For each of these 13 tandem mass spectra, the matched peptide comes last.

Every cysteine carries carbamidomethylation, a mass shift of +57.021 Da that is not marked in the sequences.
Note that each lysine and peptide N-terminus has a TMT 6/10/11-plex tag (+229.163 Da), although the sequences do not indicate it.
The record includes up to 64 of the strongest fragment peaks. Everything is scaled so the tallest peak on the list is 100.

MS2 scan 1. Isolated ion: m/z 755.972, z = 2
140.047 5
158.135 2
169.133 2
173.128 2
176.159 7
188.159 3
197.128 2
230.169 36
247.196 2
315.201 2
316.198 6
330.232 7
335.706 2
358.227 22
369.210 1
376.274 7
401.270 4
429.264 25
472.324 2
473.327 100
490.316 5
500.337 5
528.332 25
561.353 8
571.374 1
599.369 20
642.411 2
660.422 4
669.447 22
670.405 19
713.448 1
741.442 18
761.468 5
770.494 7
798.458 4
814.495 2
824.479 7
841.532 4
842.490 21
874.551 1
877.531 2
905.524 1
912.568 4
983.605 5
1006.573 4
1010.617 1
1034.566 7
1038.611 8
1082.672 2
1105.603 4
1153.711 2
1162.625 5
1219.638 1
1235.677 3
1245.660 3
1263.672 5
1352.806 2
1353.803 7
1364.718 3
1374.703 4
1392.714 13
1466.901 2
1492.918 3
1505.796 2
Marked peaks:
m/z 376.274: y1 +K
m/z 473.327: y2 +P
m/z 669.447: y4 +PV
m/z 770.494: y5 +T
m/z 841.532: y6 +A
m/z 912.568: y7 +A
m/z 983.605: y8 +A
m/z 1082.672: y9 +V
m/z 1153.711: y10 +A
m/z 358.227: b1 +Q
m/z 429.264: b2 +A
m/z 528.332: b3 +V
m/z 599.369: b4 +A
m/z 670.405: b5 +A
m/z 741.442: b6 +A
m/z 842.490: b7 +T
m/z 1038.611: b9 +PV
m/z 824.479: b7-H2O
m/z 330.232: a1
m/z 401.270: a2
m/z 500.337: a3
m/z 571.374: a4
m/z 642.411: a5
m/z 713.448: a6
m/z 814.495: a7
m/z 1010.617: a9
m/z 169.133: int(PV-CO)
m/z 197.128: int(PV)
m/z 369.210: int(ATPV)
m/z 230.169: tag ion
Candidate sequences: {"QAVAAATPVPK": 0.99}
Calculated mass: 1509.9285 Da
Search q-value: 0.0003
Protein: PX domain-containing protein (NEMVEDRAFT_v1g246794, A7SQP0)

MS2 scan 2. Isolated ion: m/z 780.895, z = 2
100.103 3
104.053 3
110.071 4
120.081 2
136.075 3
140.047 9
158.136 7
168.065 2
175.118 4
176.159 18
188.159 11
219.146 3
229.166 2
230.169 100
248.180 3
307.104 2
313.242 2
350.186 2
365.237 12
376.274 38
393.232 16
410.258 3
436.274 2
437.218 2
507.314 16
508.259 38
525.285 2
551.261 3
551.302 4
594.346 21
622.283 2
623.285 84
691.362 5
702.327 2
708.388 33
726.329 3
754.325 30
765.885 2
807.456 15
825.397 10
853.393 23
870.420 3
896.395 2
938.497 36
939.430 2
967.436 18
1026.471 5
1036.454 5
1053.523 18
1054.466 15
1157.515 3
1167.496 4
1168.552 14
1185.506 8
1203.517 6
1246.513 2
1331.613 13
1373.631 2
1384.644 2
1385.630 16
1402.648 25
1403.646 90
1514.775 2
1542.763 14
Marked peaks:
m/z 376.274: y1 +K
m/z 507.314: y2 +M
m/z 594.346: y3 +S
m/z 708.388: y4 +N
m/z 807.456: y5 +V
m/z 938.497: y6 +M
m/z 1053.523: y7 +D
m/z 1168.552: y8 +D
m/z 393.232: b1 +Y
m/z 508.259: b2 +D
m/z 623.285: b3 +D
m/z 754.325: b4 +M
m/z 853.393: b5 +V
m/z 967.436: b6 +N
m/z 1054.466: b7 +S
m/z 1185.506: b8 +M
m/z 691.362: y4-NH3
m/z 1036.454: b7-H2O
m/z 1167.496: b8-H2O
m/z 365.237: a1
m/z 726.329: a4
m/z 825.397: a5
m/z 1026.471: a7
m/z 1157.515: a8
m/z 104.053: immonium M
m/z 136.075: immonium Y
m/z 230.169: tag ion
Candidate sequences: {"YDDMVNSMK": 0.99}
Calculated mass: 1559.7729 Da
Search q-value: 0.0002
Protein: 14-3-3 domain-containing protein (NEMVEDRAFT_v1g104509, A7S4S2)

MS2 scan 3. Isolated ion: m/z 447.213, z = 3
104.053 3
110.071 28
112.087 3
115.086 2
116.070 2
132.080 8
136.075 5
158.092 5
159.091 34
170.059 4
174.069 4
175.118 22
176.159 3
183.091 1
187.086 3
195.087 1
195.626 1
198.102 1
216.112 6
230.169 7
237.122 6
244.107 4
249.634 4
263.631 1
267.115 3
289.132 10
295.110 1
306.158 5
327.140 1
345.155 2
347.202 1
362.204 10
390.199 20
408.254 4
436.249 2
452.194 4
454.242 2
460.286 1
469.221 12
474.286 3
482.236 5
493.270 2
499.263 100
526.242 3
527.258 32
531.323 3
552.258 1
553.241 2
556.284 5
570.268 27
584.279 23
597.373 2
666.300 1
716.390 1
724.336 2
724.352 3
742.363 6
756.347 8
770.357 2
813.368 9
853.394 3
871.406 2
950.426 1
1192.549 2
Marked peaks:
m/z 175.118: y1 +R
m/z 306.158: y2 +M
m/z 469.221: y3 +Y
m/z 570.268: y4 +T
m/z 756.347: y5 +W
m/z 813.368: y6 +G
m/z 950.426: y7 +H
m/z 390.199: b1 +C
m/z 527.258: b2 +H
m/z 584.279: b3 +G
m/z 770.357: b4 +W
m/z 871.406: b5 +T
m/z 158.092: y1-NH3
m/z 289.132: y2-NH3
m/z 452.194: y3-NH3
m/z 552.258: y4-H2O
m/z 553.241: y4-NH3
m/z 853.394: b5-H2O
m/z 362.204: a1
m/z 499.263: a2
m/z 556.284: a3
m/z 742.363: a4
m/z 195.087: int(HG)
m/z 216.112: int(GW-CO)
m/z 244.107: int(GW)
m/z 267.115: int(YM-CO)
m/z 295.110: int(YM)
m/z 345.155: int(GWT)
m/z 104.053: immonium M
m/z 110.071: immonium H
m/z 112.087: immonium R-NH3
m/z 136.075: immonium Y
m/z 159.091: immonium W
m/z 230.169: tag ion
Candidate sequences: {"CHGWTYMR": 0.99}
Calculated mass: 1338.6164 Da
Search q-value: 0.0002
Protein: Pyruvate dehydrogenase E1 component subunit alpha (NEMVEDRAFT_v1g233533, A7SRY1)

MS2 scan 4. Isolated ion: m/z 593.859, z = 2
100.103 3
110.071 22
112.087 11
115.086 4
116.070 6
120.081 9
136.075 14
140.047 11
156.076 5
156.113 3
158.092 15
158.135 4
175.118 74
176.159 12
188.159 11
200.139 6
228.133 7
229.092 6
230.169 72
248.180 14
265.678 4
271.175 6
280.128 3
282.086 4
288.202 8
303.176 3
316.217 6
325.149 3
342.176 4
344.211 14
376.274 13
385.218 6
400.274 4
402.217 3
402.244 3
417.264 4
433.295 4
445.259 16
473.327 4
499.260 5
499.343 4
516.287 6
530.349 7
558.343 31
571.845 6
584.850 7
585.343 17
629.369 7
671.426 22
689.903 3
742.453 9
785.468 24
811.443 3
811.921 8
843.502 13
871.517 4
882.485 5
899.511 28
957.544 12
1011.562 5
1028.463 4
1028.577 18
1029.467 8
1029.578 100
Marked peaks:
m/z 175.118: y1 +R
m/z 288.202: y2 +I
m/z 402.244: y3 +N
m/z 516.287: y4 +N
m/z 629.369: y5 +L
m/z 742.453: y6 +L
m/z 843.502: y7 +T
m/z 344.211: b1 +N
m/z 445.259: b2 +T
m/z 558.343: b3 +L
m/z 671.426: b4 +L
m/z 785.468: b5 +N
m/z 899.511: b6 +N
m/z 158.092: y1-NH3
m/z 271.175: y2-NH3
m/z 385.218: y3-NH3
m/z 499.260: y4-NH3
m/z 882.485: b6-NH3
m/z 316.217: a1
m/z 417.264: a2
m/z 530.349: a3
m/z 871.517: a6
m/z 584.850: precursor-H2O 2+
m/z 585.343: precursor-NH3 2+
m/z 200.139: int(LN-CO)
m/z 228.133: int(LN)
m/z 229.092: int(NN)
m/z 342.176: int(LNN)
m/z 112.087: immonium R-NH3
m/z 230.169: tag ion
Candidate sequences: {"NTLLNNIR": 0.99}
Calculated mass: 1185.7033 Da
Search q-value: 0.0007

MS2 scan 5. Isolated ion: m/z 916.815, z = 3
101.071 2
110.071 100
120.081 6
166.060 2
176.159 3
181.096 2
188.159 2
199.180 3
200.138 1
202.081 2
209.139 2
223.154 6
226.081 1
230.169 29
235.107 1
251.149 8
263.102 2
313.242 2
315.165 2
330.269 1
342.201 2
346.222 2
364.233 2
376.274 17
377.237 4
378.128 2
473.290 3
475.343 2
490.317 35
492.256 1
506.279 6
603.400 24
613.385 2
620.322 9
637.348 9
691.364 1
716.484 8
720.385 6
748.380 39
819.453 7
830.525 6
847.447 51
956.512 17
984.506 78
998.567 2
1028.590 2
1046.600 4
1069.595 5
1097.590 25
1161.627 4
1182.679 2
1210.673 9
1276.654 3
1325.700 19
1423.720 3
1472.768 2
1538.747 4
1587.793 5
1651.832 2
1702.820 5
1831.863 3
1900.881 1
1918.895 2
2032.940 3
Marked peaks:
m/z 376.274: y1 +K
m/z 490.317: y2 +N
m/z 603.400: y3 +I
m/z 716.484: y4 +L
m/z 830.525: y5 +N
m/z 1046.600: y7 +ES
m/z 1161.627: y8 +D
m/z 1276.654: y9 +D
m/z 1423.720: y10 +F
m/z 1538.747: y11 +D
m/z 1651.832: y12 +I
m/z 377.237: b1 +F
m/z 506.279: b2 +E
m/z 620.322: b3 +N
m/z 748.380: b4 +Q
m/z 847.447: b5 +V
m/z 984.506: b6 +H
m/z 1097.590: b7 +L
m/z 1210.673: b8 +I
m/z 1325.700: b9 +D
m/z 1472.768: b10 +F
m/z 1587.793: b11 +D
m/z 1702.820: b12 +D
m/z 1831.863: b13 +E
m/z 1918.895: b14 +S
m/z 2032.940: b15 +N
m/z 473.290: y2-NH3
m/z 1028.590: y7-H2O
m/z 1900.881: b14-H2O
m/z 720.385: a4
m/z 819.453: a5
m/z 956.512: a6
m/z 1069.595: a7
m/z 1182.679: a8
m/z 202.081: int(SN)
m/z 223.154: int(HL-CO)
m/z 235.107: int(DF-CO)
m/z 251.149: int(HL)
m/z 263.102: int(DF)
m/z 315.165: int(SNL)
m/z 342.201: int(LID)
m/z 364.233: int(HLI)
m/z 378.128: int(DFD)
m/z 101.071: immonium Q
m/z 110.071: immonium H
m/z 120.081: immonium F
m/z 230.169: tag ion
Candidate sequences: {"FENQVHLIDFDDESNLINK": 0.99}
Calculated mass: 2747.4172 Da
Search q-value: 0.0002
Protein: EIPR1-like beta-propeller domain-containing protein (NEMVEDRAFT_v1g185644, A7S4Q6)

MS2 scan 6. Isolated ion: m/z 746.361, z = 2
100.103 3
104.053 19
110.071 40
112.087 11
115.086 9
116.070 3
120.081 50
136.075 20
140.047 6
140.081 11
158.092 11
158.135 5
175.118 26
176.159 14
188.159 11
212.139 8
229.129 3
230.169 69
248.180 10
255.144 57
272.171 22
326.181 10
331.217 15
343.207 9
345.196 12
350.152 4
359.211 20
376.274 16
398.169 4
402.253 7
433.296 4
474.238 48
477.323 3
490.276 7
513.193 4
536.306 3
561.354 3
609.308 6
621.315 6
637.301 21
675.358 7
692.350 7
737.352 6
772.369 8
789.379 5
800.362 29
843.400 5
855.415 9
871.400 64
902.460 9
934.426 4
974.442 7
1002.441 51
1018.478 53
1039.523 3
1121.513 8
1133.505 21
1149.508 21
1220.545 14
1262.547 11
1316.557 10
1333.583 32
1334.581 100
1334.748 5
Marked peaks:
m/z 175.118: y1 +R
m/z 272.171: y2 +P
m/z 343.207: y3 +A
m/z 490.276: y4 +F
m/z 621.315: y5 +M
m/z 692.350: y6 +A
m/z 855.415: y7 +Y
m/z 1018.478: y8 +Y
m/z 1133.505: y9 +D
m/z 359.211: b1 +E
m/z 474.238: b2 +D
m/z 637.301: b3 +Y
m/z 800.362: b4 +Y
m/z 871.400: b5 +A
m/z 1002.441: b6 +M
m/z 1149.508: b7 +F
m/z 1220.545: b8 +A
m/z 158.092: y1-NH3
m/z 255.144: y2-NH3
m/z 326.181: y3-NH3
m/z 331.217: a1
m/z 609.308: a3
m/z 772.369: a4
m/z 843.400: a5
m/z 974.442: a6
m/z 1121.513: a7
m/z 737.352: precursor-H2O 2+
m/z 350.152: int(AMF)
m/z 398.169: int(YYA)
m/z 513.193: int(DYYA)
m/z 104.053: immonium M
m/z 112.087: immonium R-NH3
m/z 120.081: immonium F
m/z 136.075: immonium Y
m/z 230.169: tag ion
Candidate sequences: {"EDYYAMFAPR": 0.99}
Calculated mass: 1490.7067 Da
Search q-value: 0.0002
Protein: LIM zinc-binding domain-containing protein (NEMVEDRAFT_v1g104924, A7S548)

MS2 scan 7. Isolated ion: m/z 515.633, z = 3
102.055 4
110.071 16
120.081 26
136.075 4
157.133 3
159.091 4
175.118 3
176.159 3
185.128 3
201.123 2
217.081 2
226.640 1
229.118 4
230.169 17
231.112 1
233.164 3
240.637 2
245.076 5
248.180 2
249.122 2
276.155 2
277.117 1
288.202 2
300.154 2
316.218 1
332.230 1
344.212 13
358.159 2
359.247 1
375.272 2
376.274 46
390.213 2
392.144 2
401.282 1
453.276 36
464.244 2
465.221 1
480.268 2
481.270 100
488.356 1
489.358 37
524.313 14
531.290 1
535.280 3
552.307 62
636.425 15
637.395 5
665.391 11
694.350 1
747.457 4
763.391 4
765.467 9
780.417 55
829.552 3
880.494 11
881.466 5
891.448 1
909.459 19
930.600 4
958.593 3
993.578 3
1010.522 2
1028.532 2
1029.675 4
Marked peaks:
m/z 376.274: y1 +K
m/z 489.358: y2 +L
m/z 636.425: y3 +F
m/z 765.467: y4 +E
m/z 880.494: y5 +D
m/z 993.578: y6 +L
m/z 344.212: b1 +N
m/z 481.270: b2 +H
m/z 552.307: b3 +A
m/z 665.391: b4 +L
m/z 780.417: b5 +D
m/z 909.459: b6 +E
m/z 359.247: y1-NH3
m/z 747.457: y4-H2O
m/z 464.244: b2-NH3
m/z 535.280: b3-NH3
m/z 763.391: b5-NH3
m/z 891.448: b6-H2O
m/z 316.218: a1
m/z 453.276: a2
m/z 524.313: a3
m/z 637.395: a4
m/z 881.466: a6
m/z 157.133: int(AL-CO)
m/z 185.128: int(AL)
m/z 201.123: int(LD-CO)
m/z 217.081: int(DE-CO)
m/z 229.118: int(LD)
m/z 245.076: int(DE)
m/z 249.122: int(EF-CO)
m/z 277.117: int(EF)
m/z 300.154: int(ALD)
m/z 358.159: int(LDE)
m/z 392.144: int(DEF)
m/z 102.055: immonium E
m/z 110.071: immonium H
m/z 120.081: immonium F
m/z 230.169: tag ion
Candidate sequences: {"NHALDEFLK": 0.99}
Calculated mass: 1543.8764 Da
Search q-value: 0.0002

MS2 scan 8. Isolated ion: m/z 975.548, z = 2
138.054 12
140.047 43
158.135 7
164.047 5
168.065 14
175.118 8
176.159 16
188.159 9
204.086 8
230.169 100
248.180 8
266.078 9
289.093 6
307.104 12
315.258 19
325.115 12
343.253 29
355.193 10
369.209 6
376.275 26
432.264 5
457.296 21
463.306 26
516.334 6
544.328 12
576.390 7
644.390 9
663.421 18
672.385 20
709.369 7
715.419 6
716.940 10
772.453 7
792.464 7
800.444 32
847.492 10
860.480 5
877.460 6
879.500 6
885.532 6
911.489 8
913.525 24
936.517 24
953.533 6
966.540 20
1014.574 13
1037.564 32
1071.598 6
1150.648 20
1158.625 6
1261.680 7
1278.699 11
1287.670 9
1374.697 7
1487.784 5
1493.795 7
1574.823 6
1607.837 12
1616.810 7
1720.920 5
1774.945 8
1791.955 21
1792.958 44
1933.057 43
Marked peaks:
m/z 376.275: y1 +K
m/z 463.306: y2 +S
m/z 576.390: y3 +L
m/z 663.421: y4 +S
m/z 792.464: y5 +E
m/z 879.500: y6 +S
m/z 936.517: y7 +G
m/z 1037.564: y8 +T
m/z 1150.648: y9 +L
m/z 1278.699: y10 +Q
m/z 1493.795: y12 +SQ
m/z 1607.837: y13 +N
m/z 343.253: b1 +L
m/z 457.296: b2 +N
m/z 544.328: b3 +S
m/z 672.385: b4 +Q
m/z 800.444: b5 +Q
m/z 913.525: b6 +L
m/z 1014.574: b7 +T
m/z 1071.598: b8 +G
m/z 1158.625: b9 +S
m/z 1287.670: b10 +E
m/z 1374.697: b11 +S
m/z 1487.784: b12 +L
m/z 1574.823: b13 +S
m/z 1261.680: y10-NH3
m/z 315.258: a1
m/z 516.334: a3
m/z 644.390: a4
m/z 772.453: a5
m/z 885.532: a6
m/z 966.540: precursor-H2O 2+
m/z 230.169: tag ion
Candidate sequences: {"LNSQQLTGSESLSK": 0.99}
Calculated mass: 1949.0835 Da
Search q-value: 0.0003
Protein: Beclin-1 (NEMVEDRAFT_v1g100769, A7S1D8)

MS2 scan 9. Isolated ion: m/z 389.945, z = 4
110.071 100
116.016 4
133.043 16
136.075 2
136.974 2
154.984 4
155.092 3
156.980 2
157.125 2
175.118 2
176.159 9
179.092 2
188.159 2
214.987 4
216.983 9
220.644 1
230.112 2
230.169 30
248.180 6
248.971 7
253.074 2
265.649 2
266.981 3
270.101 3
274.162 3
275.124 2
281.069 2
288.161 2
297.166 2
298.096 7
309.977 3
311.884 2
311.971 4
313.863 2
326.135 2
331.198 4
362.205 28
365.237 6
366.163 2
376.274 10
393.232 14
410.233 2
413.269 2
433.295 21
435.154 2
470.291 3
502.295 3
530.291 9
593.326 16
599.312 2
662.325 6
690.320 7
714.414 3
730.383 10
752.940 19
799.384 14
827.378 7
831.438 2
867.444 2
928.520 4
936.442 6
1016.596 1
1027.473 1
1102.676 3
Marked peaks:
m/z 376.274: y1 +K
m/z 433.295: y2 +G
m/z 593.326: y3 +C
m/z 297.166: y3 2+
m/z 730.383: y4 +H
m/z 867.444: y5 +H
m/z 1027.473: y6 +C
m/z 393.232: b1 +Y
m/z 530.291: b2 +H
m/z 265.649: b2 2+
m/z 690.320: b3 +C
m/z 827.378: b4 +H
m/z 365.237: a1
m/z 502.295: a2
m/z 662.325: a3
m/z 799.384: a4
m/z 270.101: int(HC-CO)
m/z 275.124: int(HH)
m/z 298.096: int(HC)
m/z 435.154: int(HCH)
m/z 110.071: immonium H
m/z 133.043: immonium C(cam)
m/z 136.075: immonium Y
m/z 230.169: tag ion
Candidate sequences: {"YHCHHCGK": 0.99}
Calculated mass: 1555.7542 Da
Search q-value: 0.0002
Protein: FYVE-type domain-containing protein (NEMVEDRAFT_v1g240942, A7RVB5)

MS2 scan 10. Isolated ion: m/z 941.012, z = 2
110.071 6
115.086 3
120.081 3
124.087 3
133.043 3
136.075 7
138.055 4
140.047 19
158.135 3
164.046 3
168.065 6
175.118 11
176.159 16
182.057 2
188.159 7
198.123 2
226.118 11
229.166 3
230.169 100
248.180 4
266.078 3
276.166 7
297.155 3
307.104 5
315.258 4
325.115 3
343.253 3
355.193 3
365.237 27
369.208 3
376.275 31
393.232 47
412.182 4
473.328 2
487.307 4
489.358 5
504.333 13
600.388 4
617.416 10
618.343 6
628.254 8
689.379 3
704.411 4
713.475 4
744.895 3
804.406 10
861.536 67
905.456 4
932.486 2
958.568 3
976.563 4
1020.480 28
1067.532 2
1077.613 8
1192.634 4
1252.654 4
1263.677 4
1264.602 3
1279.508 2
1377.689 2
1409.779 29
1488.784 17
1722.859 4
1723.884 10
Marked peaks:
m/z 376.275: y1 +K
m/z 504.333: y2 +Q
m/z 617.416: y3 +L
m/z 861.536: y5 +PF
m/z 976.563: y6 +D
m/z 1077.613: y7 +T
m/z 1192.634: y8 +D
m/z 1263.677: y9 +A
m/z 1488.784: y11 +PQ
m/z 744.895: y11 2+
m/z 393.232: b1 +Y
m/z 618.343: b3 +PQ
m/z 689.379: b4 +A
m/z 804.406: b5 +D
m/z 905.456: b6 +T
m/z 1020.480: b7 +D
m/z 1264.602: b9 +PF
m/z 1377.689: b10 +L
m/z 487.307: y2-NH3
m/z 600.388: y3-NH3
m/z 365.237: a1
m/z 198.123: int(PQ-CO)
m/z 226.118: int(PQ)
m/z 297.155: int(PQA)
m/z 412.182: int(PQAD)
m/z 628.254: int(PQADTD)
m/z 120.081: immonium F
m/z 136.075: immonium Y
m/z 230.169: tag ion
Candidate sequences: {"YPQADTDPFLQK": 0.99}
Calculated mass: 1880.0086 Da
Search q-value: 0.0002
Protein: TOG domain-containing protein (NEMVEDRAFT_v1g183698, A7RZB8)

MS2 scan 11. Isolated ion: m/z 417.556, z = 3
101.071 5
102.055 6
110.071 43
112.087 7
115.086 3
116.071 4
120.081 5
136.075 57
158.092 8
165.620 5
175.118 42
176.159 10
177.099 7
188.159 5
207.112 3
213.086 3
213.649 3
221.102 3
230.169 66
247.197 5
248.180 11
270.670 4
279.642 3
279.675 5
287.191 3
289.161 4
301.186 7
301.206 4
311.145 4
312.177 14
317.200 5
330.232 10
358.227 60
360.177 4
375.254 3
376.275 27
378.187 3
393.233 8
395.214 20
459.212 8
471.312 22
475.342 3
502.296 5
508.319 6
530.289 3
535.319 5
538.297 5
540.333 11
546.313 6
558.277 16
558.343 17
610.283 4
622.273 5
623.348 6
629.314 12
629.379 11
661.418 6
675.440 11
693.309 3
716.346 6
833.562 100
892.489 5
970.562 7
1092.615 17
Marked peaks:
m/z 175.118: y1 +R
m/z 312.177: y2 +H
m/z 459.212: y3 +M[Oxidation]
m/z 622.273: y4 +Y
m/z 693.309: y5 +A
m/z 358.227: b1 +Q
m/z 471.312: b2 +L
m/z 558.343: b3 +S
m/z 629.379: b4 +A
m/z 158.092: y1-NH3
m/z 395.214: y3-CH4SO
m/z 558.277: y4-CH4SO
m/z 629.314: y5-CH4SO
m/z 716.346: y6-CH4SO
m/z 540.333: b3-H2O
m/z 330.232: a1
m/z 101.071: immonium Q
m/z 110.071: immonium H
m/z 112.087: immonium R-NH3
m/z 136.075: immonium Y
m/z 230.169: tag ion
Candidate sequences: {"QLSAYM[Oxidation]HR": 0.99}
Calculated mass: 1249.6440 Da
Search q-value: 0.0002
Protein: Dynein heavy chain, cytoplasmic (NEMVEDRAFT_v1g241316, A7RXA1)

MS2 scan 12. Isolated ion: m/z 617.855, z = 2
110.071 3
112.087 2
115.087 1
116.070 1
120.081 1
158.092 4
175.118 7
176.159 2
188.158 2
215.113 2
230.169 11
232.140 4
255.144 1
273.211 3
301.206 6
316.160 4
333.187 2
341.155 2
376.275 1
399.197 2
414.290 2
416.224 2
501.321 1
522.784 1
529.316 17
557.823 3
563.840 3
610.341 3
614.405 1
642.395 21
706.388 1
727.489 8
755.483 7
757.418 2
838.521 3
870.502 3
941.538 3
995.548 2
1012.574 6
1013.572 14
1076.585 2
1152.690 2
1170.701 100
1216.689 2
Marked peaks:
m/z 175.118: y1 +R
m/z 232.140: y2 +G
m/z 333.187: y3 +T
m/z 706.388: y6 +LIM[Oxidation]
m/z 301.206: b1 +A
m/z 414.290: b2 +L
m/z 529.316: b3 +D
m/z 642.395: b4 +L
m/z 755.483: b5 +I
m/z 158.092: y1-NH3
m/z 215.113: y2-NH3
m/z 316.160: y3-NH3
m/z 416.224: y4-CH4SO
m/z 757.418: y7-CH4SO
m/z 870.502: y8-CH4SO
m/z 838.521: b6-CH4SO
m/z 273.211: a1
m/z 501.321: a3
m/z 614.405: a4
m/z 727.489: a5
m/z 112.087: immonium R-NH3
m/z 230.169: tag ion
Candidate sequences: {"ALDLIM[Oxidation]TGR": 0.99}
Calculated mass: 1233.6954 Da
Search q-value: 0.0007
Protein: Uncharacterized protein (NEMVEDRAFT_v1g175175, A7SWZ6)

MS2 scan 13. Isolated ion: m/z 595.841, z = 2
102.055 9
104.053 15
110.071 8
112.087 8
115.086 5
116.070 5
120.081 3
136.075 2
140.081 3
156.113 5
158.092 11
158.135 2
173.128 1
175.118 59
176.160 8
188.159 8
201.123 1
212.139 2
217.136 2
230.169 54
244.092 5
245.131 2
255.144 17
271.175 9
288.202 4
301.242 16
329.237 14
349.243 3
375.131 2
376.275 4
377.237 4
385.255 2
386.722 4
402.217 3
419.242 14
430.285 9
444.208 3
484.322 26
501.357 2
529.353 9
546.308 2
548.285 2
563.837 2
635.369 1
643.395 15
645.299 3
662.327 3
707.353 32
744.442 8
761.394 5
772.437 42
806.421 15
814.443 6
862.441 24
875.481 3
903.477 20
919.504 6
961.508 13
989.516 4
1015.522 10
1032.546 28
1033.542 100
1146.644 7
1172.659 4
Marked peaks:
m/z 175.118: y1 +R
m/z 288.202: y2 +L
m/z 419.242: y3 +M
m/z 548.285: y4 +E
m/z 662.327: y5 +N
m/z 761.394: y6 +V
m/z 862.441: y7 +T
m/z 329.237: b1 +V
m/z 430.285: b2 +T
m/z 529.353: b3 +V
m/z 643.395: b4 +N
m/z 772.437: b5 +E
m/z 903.477: b6 +M
m/z 158.092: y1-NH3
m/z 271.175: y2-NH3
m/z 402.217: y3-NH3
m/z 645.299: y5-NH3
m/z 301.242: a1
m/z 501.357: a3
m/z 744.442: a5
m/z 875.481: a6
m/z 375.131: int(NEM)
m/z 444.208: int(TVNE)
m/z 102.055: immonium E
m/z 104.053: immonium M
m/z 112.087: immonium R-NH3
m/z 230.169: tag ion
Candidate sequences: {"VTVNEMLR": 0.99}
Calculated mass: 1189.6692 Da
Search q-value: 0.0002
Protein: SGNH hydrolase-type esterase domain-containing protein (NEMVEDRAFT_v1g114326, A7SDI5)

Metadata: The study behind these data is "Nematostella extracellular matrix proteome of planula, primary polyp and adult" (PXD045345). In terms of species, the sample is from Nematostella vectensis. Mesoglea decellularized with N-lauryl-sarcosinate and water washes; proteins solubilized in 1 M DTT at 90 °C, TCA precipitated, SP3 trypsin digestion, TMT10plex labelling pooled as TMT9plex, offline high pH RP fractionation, LC-MS/MS on Q Exactive. Digestion was done with trypsin. Source instrument: Q Exactive.